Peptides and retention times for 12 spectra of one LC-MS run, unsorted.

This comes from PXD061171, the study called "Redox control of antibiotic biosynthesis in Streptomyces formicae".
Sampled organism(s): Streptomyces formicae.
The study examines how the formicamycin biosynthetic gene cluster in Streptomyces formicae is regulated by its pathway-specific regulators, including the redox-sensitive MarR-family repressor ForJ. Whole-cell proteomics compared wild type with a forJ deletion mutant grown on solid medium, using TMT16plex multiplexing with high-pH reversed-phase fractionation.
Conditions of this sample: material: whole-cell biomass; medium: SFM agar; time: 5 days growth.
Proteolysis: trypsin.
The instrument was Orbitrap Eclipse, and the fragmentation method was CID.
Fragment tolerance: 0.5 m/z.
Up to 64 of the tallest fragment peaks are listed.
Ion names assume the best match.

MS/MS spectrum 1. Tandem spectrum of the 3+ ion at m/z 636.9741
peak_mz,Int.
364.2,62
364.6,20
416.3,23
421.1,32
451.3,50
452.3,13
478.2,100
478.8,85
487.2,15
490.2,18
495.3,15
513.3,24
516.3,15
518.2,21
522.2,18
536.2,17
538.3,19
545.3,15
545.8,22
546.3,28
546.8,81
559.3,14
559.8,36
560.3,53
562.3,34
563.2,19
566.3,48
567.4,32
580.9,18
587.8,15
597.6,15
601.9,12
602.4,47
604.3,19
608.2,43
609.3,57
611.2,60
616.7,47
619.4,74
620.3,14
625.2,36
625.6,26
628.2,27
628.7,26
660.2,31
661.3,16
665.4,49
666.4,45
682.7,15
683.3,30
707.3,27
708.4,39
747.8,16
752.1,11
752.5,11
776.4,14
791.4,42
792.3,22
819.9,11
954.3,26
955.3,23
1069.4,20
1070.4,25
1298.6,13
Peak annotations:
m/z 416.3: y(4)
m/z 545.3: y(5)
m/z 660.2: y(6)
m/z 791.4: y(7)
m/z 954.3: y(8)
m/z 1069.4: y(9)
m/z 513.3: b(2)
m/z 364.2: b(4)(2+)
m/z 421.1: b(5)(2+)
m/z 560.3: b(7)(2+)
m/z 625.2: b(8)(2+)
m/z 683.3: b(9)(2+)
m/z 747.8: b(10)(2+)
m/z 819.9: b(12)(2+)
m/z 495.3: b(2)-18
m/z 478.2: y(8)(2+) or b(6)(2+)
m/z 661.3: y(6)+i
m/z 792.3: y(7)+i
Peptide candidates: {"[TMTpro]-AHVDLDYMDEGSPR": 0.99}
Recorded at 59.2 min

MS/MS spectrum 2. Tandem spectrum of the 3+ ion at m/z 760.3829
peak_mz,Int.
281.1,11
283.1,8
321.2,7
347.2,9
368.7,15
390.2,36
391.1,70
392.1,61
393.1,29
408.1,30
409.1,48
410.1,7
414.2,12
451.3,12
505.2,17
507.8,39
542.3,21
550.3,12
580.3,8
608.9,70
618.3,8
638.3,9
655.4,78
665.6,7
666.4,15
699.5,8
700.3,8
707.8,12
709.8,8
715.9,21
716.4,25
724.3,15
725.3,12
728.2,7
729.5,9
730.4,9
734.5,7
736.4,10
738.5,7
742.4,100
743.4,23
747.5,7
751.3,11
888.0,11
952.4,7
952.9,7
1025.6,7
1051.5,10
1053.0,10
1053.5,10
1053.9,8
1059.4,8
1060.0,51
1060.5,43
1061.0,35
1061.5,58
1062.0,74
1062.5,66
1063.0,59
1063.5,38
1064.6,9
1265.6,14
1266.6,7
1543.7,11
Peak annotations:
m/z 451.3: y(1)
m/z 580.3: y(2)
m/z 736.4: y(3)
m/z 368.7: y(3)(2+)
m/z 507.8: y(5)(2+)
m/z 608.9: y(7)(2+)
m/z 666.4: y(8)(2+)
m/z 709.8: y(9)(2+)
m/z 888.0: y(12)(2+)
m/z 952.4: y(13)(2+)
m/z 505.2: b(2)
m/z 618.3: b(3)
m/z 747.5: b(4)
m/z 1265.6: b(9)
m/z 1543.7: b(11)
m/z 729.5: b(4)-18
m/z 1266.6: b(9)+i
Peptide candidates: {"[TMTpro]-AEIENSDSDYDREK[TMTpro]": 0.99}
Recorded at 49.3 min

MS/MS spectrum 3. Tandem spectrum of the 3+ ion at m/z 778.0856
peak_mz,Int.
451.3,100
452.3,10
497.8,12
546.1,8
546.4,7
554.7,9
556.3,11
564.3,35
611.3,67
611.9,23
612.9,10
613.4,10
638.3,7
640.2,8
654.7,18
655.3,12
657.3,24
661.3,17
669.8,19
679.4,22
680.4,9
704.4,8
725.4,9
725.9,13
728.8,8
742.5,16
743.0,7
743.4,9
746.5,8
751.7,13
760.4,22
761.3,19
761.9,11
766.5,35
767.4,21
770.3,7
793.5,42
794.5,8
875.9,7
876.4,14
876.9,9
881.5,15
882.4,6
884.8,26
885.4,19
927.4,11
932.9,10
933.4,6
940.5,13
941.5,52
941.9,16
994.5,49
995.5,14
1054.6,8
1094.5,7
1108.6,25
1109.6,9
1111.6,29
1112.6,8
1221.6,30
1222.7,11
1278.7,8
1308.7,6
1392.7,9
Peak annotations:
m/z 451.3: y(1)
m/z 564.3: y(2)
m/z 679.4: y(3)
m/z 793.5: y(4)
m/z 940.5: y(5)
m/z 1054.6: y(6)
m/z 1111.6: y(7)
m/z 556.3: y(7)(2+)
m/z 669.8: y(9)(2+)
m/z 638.3: b(3)
m/z 881.5: b(6)
m/z 994.5: b(7)
m/z 1108.6: b(8)
m/z 554.7: b(8)(2+)
m/z 1221.6: b(9)
m/z 611.3: b(9)(2+)
m/z 1278.7: b(10)
m/z 1392.7: b(11)
m/z 770.3: b(12)(2+)
m/z 884.8: b(14)(2+)
m/z 941.5: b(15)(2+)
m/z 1094.5: y(7)-17
m/z 875.9: b(14)-18(2+)
m/z 452.3: y(1)+i
m/z 680.4: y(3)+i
m/z 794.5: y(4)+i
m/z 882.4: b(6)+i
m/z 995.5: b(7)+i
m/z 1109.6: b(8)+i
m/z 1112.6: y(7)+i
m/z 1222.7: b(9)+i
Peptide candidates: {"[TMTpro]-EGFEGGINLGNFNDIK[TMTpro]": 0.99}
Recorded at 87.0 min

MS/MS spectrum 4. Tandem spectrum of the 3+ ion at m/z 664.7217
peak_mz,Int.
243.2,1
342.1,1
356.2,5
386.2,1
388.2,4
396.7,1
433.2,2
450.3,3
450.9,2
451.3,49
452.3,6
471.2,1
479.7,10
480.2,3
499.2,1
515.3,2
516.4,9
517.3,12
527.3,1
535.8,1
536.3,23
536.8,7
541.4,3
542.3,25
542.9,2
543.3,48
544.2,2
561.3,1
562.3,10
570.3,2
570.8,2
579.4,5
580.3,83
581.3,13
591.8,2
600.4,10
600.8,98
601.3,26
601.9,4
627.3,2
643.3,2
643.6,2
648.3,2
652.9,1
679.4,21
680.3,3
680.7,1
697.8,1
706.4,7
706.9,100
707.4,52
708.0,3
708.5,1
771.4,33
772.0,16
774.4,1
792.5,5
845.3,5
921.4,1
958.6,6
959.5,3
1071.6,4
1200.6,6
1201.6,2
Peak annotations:
m/z 451.3: y(1)
m/z 580.3: y(2)
m/z 679.4: y(3)
m/z 792.5: y(4)
m/z 562.3: b(2)
m/z 845.3: b(5)
m/z 958.6: b(6)
m/z 479.7: b(6)(2+)
m/z 1071.6: b(7)
m/z 536.3: b(7)(2+)
m/z 1200.6: b(8)
m/z 600.8: b(8)(2+)
m/z 706.9: b(10)(2+)
m/z 771.4: b(11)(2+)
m/z 591.8: b(8)-18(2+)
m/z 452.3: y(1)+i
m/z 581.3: y(2)+i
m/z 680.3: y(3)+i
m/z 959.5: b(6)+i
m/z 1201.6: b(8)+i
Peptide candidates: {"[TMTpro]-QEGPELLELVEK[TMTpro]": 0.99}
Recorded at 91.2 min

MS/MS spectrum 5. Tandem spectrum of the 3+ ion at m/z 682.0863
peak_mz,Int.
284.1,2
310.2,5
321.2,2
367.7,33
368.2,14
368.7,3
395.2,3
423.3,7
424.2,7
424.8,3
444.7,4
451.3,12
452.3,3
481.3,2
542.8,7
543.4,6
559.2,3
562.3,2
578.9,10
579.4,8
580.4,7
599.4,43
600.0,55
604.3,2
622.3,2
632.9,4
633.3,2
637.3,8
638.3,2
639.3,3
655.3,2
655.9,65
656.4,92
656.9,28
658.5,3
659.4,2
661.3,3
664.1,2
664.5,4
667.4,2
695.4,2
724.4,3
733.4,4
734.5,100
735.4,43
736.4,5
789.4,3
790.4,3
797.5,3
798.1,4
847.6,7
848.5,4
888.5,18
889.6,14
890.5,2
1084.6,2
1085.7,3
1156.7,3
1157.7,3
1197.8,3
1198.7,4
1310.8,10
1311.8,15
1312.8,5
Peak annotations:
m/z 451.3: y(1)
m/z 637.3: y(3)
m/z 734.5: y(4)
m/z 367.7: y(4)(2+)
m/z 847.6: y(5)
m/z 424.2: y(5)(2+)
m/z 1156.7: y(8)
m/z 578.9: y(8)(2+)
m/z 661.3: b(3)
m/z 789.4: b(4)
m/z 888.5: b(5)
m/z 1084.6: b(7)
m/z 542.8: b(7)(2+)
m/z 1197.8: b(8)
m/z 599.4: b(8)(2+)
m/z 1310.8: b(9)
m/z 655.9: b(9)(2+)
m/z 797.5: b(12)(2+)
m/z 695.4: b(10)-18(2+)
m/z 452.3: y(1)+i
m/z 638.3: y(3)+i
m/z 735.4: y(4)+i
m/z 848.5: y(5)+i
Peptide candidates: {"[TMTpro]-AWVQVPVLLPGEK[TMTpro]": 0.99}
Recorded at 94.9 min

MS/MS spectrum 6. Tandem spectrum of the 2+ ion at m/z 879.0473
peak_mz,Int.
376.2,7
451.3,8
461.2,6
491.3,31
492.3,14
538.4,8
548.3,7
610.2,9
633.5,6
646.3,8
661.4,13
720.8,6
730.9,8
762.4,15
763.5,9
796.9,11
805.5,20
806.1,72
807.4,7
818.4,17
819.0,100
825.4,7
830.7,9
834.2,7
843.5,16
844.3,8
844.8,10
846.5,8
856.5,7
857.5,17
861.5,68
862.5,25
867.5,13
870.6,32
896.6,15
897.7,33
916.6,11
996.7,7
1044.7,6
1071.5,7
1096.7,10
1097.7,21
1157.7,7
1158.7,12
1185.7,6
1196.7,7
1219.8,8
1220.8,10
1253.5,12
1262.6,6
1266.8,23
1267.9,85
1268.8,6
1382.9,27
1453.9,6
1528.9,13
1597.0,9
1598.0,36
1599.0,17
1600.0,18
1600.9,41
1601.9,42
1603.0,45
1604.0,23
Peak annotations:
m/z 896.6: y(8)
m/z 1096.7: y(10)
m/z 1266.8: y(12)
m/z 376.2: b(1)
m/z 491.3: b(2)
m/z 548.3: b(3)
m/z 661.4: b(4)
m/z 762.4: b(5)
m/z 861.5: b(6)
m/z 843.5: b(6)-18
m/z 633.5: a(4)
m/z 1382.9: a(11)
m/z 763.5: b(5)+i
m/z 844.3: b(6)-18+i
m/z 862.5: b(6)+i
Peptide candidates: {"[TMTpro]-ADGLTVPILILTAR": 0.99}
Recorded at 103.1 min

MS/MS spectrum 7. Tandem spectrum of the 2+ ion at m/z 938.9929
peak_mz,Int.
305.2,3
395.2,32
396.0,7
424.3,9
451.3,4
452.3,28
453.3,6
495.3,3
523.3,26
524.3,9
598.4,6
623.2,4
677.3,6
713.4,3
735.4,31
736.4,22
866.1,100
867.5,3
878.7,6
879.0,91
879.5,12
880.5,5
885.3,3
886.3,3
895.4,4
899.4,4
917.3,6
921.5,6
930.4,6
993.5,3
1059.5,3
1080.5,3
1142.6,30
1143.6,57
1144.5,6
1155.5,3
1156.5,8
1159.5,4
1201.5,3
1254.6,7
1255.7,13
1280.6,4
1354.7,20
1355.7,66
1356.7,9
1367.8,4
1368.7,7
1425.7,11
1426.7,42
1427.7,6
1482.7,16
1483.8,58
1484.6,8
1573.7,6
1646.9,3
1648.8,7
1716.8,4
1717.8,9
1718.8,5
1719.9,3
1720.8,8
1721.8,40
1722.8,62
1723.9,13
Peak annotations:
m/z 395.2: y(3)
m/z 623.2: y(5)
m/z 885.3: y(7)
m/z 1142.6: y(10)
m/z 1354.7: y(12)
m/z 1425.7: y(13)
m/z 713.4: y(13)(2+)
m/z 452.3: b(1)
m/z 523.3: b(2)
m/z 735.4: b(4)
m/z 879.5: b(6)
m/z 1155.5: b(8)
m/z 1254.6: b(9)
m/z 1367.8: b(10)
m/z 1482.7: b(11)
m/z 867.5: y(7)-18
m/z 424.3: a(1)
m/z 495.3: a(2)
m/z 396.0: y(3)+i
m/z 453.3: b(1)+i
m/z 524.3: b(2)+i
m/z 880.5: b(6)+i
Peptide candidates: {"[TMTpro]-FAPDGSLYVLDYGR": 0.99}
Recorded at 88.4 min

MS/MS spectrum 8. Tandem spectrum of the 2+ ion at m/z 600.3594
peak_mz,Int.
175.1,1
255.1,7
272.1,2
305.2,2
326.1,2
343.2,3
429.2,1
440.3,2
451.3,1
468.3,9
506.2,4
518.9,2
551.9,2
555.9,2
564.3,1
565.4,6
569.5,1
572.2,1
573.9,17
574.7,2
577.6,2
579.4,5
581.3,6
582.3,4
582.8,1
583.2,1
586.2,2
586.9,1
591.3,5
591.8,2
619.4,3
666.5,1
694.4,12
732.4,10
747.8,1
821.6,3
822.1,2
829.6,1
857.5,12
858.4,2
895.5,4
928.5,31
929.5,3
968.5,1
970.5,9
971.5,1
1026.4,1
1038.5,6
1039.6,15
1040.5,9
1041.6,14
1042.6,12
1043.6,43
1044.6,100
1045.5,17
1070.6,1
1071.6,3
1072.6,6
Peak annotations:
m/z 175.1: y(1)
m/z 272.1: y(2)
m/z 343.2: y(3)
m/z 506.2: y(4)
m/z 619.4: y(5)
m/z 732.4: y(6)
m/z 468.3: b(1)
m/z 581.3: b(2)
m/z 694.4: b(3)
m/z 857.5: b(4)
m/z 928.5: b(5)
m/z 255.1: y(2)-17
m/z 326.1: y(3)-17
m/z 440.3: a(1)
m/z 591.3: precursor-18(2+)
m/z 858.4: b(4)+i
m/z 929.5: b(5)+i
Peptide candidates: {"[TMTpro]-YLLYAPR": 0.99}
Recorded at 70.8 min

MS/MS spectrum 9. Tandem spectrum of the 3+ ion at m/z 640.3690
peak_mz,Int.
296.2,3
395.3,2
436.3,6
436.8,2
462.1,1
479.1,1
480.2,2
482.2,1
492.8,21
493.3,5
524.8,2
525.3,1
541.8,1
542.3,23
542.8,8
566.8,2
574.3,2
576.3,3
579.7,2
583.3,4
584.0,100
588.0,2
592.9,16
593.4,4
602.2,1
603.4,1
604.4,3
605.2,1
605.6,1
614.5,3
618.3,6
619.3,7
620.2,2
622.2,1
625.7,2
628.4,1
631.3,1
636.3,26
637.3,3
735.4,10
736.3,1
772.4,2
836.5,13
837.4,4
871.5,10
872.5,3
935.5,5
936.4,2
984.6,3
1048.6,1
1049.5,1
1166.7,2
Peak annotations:
m/z 636.3: y(6)
m/z 735.4: y(7)
m/z 836.5: y(8)
m/z 935.5: y(9)
m/z 1048.6: y(10)
m/z 604.4: b(3)
m/z 772.4: b(5)
m/z 871.5: b(6)
m/z 436.3: b(6)(2+)
m/z 984.6: b(7)
m/z 492.8: b(7)(2+)
m/z 542.3: b(8)(2+)
m/z 592.9: b(9)(2+)
m/z 618.3: y(6)-18
m/z 619.3: y(6)-17
m/z 1166.7: b(9)-18
m/z 584.0: b(9)-18(2+)
m/z 576.3: a(3)
m/z 620.2: y(6)-17+i
m/z 637.3: y(6)+i
m/z 736.3: y(7)+i
m/z 837.4: y(8)+i
m/z 872.5: b(6)+i
m/z 936.4: y(9)+i
m/z 1049.5: y(10)+i
Peptide candidates: {"[TMTpro]-LGEPAVIVTVPGSGYR": 0.99}
Recorded at 80.1 min

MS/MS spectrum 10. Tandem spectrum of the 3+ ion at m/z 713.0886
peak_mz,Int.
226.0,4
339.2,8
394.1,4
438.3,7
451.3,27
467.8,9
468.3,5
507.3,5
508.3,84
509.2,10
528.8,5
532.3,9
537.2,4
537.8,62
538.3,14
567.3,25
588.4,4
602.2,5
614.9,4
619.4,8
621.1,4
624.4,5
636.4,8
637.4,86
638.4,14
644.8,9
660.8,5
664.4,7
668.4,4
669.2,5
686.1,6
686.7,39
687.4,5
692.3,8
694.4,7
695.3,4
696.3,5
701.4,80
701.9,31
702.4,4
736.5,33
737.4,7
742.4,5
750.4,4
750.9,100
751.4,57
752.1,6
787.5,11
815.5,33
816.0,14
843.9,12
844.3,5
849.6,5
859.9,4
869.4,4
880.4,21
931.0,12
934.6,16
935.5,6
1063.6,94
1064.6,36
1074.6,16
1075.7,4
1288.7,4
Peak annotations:
m/z 451.3: y(1)
m/z 508.3: y(2)
m/z 637.4: y(3)
m/z 736.5: y(4)
m/z 849.6: y(5)
m/z 1074.6: y(7)
m/z 537.8: y(7)(2+)
m/z 588.4: b(3)
m/z 787.5: b(5)
m/z 934.6: b(6)
m/z 467.8: b(6)(2+)
m/z 1063.6: b(7)
m/z 532.3: b(7)(2+)
m/z 1288.7: b(9)
m/z 644.8: b(9)(2+)
m/z 701.4: b(10)(2+)
m/z 750.9: b(11)(2+)
m/z 815.5: b(12)(2+)
m/z 843.9: b(13)(2+)
m/z 619.4: y(3)-18
m/z 528.8: y(7)-18(2+)
m/z 509.2: y(2)+i
m/z 638.4: y(3)+i
m/z 737.4: y(4)+i
m/z 935.5: b(6)+i
m/z 1064.6: b(7)+i
m/z 1075.7: y(7)+i
Peptide candidates: {"[TMTpro]-LGIQAFEPQLVEGK[TMTpro]": 0.99}
Recorded at 91.0 min

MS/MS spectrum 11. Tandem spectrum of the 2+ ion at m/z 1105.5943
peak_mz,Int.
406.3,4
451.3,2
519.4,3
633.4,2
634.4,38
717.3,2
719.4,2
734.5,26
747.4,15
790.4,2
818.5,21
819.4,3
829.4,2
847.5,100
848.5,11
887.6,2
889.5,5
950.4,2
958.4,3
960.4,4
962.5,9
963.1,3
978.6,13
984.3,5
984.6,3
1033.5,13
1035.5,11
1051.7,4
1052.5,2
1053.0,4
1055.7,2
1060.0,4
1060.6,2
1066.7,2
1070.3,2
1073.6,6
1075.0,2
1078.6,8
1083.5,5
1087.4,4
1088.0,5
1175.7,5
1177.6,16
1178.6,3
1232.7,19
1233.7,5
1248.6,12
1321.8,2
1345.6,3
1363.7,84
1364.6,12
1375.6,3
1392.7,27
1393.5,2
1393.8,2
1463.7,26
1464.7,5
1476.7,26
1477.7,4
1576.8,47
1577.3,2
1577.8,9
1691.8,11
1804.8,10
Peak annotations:
m/z 734.5: y(6)
m/z 847.5: y(7)
m/z 962.5: y(8)
m/z 1033.5: y(9)
m/z 1175.7: y(11)
m/z 1232.7: y(12)
m/z 1392.7: y(13)
m/z 1463.7: y(14)
m/z 1576.8: y(15)
m/z 1691.8: y(16)
m/z 1804.8: y(17)
m/z 406.3: b(1)
m/z 519.4: b(2)
m/z 634.4: b(3)
m/z 747.4: b(4)
m/z 818.5: b(5)
m/z 978.6: b(6)
m/z 1035.5: b(7)
m/z 1177.6: b(9)
m/z 1248.6: b(10)
m/z 1363.7: b(11)
m/z 1476.7: b(12)
m/z 717.3: y(6)-17
m/z 829.4: y(7)-18
m/z 1375.6: y(13)-17
m/z 960.4: b(6)-18
m/z 1345.6: b(11)-18
m/z 719.4: a(4)
m/z 790.4: a(5)
m/z 1078.6: a(8)
m/z 819.4: b(5)+i
m/z 848.5: y(7)+i
m/z 1178.6: b(9)+i
m/z 1233.7: y(12)+i
m/z 1364.6: b(11)+i
m/z 1464.7: y(14)+i
m/z 1477.7: b(12)+i
Peptide candidates: {"[TMTpro]-TLDLAC[Carbamidomethyl]GAAADLPYTVVR": 0.99}
Recorded at 87.9 min

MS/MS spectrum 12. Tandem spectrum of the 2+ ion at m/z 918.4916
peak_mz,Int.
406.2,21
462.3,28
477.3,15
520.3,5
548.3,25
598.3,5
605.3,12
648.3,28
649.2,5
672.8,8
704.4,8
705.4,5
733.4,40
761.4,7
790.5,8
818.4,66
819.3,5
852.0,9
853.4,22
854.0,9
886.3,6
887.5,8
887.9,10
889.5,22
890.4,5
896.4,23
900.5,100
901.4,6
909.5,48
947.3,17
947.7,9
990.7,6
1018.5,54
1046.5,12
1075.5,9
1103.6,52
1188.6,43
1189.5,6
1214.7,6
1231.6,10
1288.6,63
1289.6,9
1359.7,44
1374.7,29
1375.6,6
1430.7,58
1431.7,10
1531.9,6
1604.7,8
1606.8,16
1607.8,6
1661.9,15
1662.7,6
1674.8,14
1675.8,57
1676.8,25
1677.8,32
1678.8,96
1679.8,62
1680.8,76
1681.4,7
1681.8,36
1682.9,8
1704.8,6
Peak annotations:
m/z 462.3: y(4)
m/z 648.3: y(6)
m/z 761.4: y(7)
m/z 818.4: y(8)
m/z 947.3: y(9)
m/z 1046.5: y(10)
m/z 1103.6: y(11)
m/z 1231.6: y(12)
m/z 1288.6: y(13)
m/z 1359.7: y(14)
m/z 1430.7: y(15)
m/z 406.2: b(1)
m/z 477.3: b(2)
m/z 548.3: b(3)
m/z 605.3: b(4)
m/z 733.4: b(5)
m/z 790.5: b(6)
m/z 889.5: b(7)
m/z 1018.5: b(8)
m/z 1075.5: b(9)
m/z 1188.6: b(10)
m/z 1374.7: b(12)
m/z 1661.9: b(15)
m/z 1214.7: y(12)-17
m/z 520.3: a(3)
m/z 990.7: a(8)
m/z 909.5: precursor-18(2+)
m/z 649.2: y(6)+i
m/z 819.3: y(8)+i
m/z 890.4: b(7)+i
m/z 1189.5: b(10)+i
m/z 1289.6: y(13)+i
m/z 1375.6: b(12)+i
m/z 1431.7: y(15)+i
m/z 1662.7: b(15)+i
Peptide candidates: {"[TMTpro]-TAAGQGVEGIGETSVR": 0.99}
Recorded at 52.0 min